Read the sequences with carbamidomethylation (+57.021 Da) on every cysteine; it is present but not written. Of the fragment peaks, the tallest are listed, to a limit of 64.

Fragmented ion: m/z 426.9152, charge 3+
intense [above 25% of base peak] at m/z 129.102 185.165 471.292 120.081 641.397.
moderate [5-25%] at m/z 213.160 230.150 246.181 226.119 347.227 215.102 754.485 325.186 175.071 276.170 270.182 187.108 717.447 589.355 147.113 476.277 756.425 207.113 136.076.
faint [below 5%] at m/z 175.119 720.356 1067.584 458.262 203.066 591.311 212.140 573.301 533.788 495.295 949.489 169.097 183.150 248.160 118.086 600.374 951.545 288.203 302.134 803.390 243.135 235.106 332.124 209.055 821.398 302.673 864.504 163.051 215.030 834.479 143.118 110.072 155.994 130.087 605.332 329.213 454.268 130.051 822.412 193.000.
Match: IVDSFKIETKV
P(correct): 99%
Calculated monoisotopic mass: 1277.7231 Da | Precursor error: +0.5 ppm | Bond coverage: 9 of 10
Interpreted peaks:
  118.086 y1
  120.081 imm. F
  185.165 a2
  213.160 b2
  246.181 y2
  302.134 int. VDS
  329.213 y3-H2O
  347.227 y3
  458.262 y4-H2O
  476.277 y4
  533.788 y9++
  589.355 y5
  717.447 y6
  864.504 y7
  951.545 y8

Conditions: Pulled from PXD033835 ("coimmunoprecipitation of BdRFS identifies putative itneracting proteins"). Species sampled: Brachypodium distachyon. Conditions of this sample: material: leaf; health: healthy; extract: co-immunoprecipitation eluate, in-gel trypsin digest. The peptides result from digestion with trypsin. These spectra were measured on Q Exactive HF. Note that fragments of known charge are reported as if singly charged.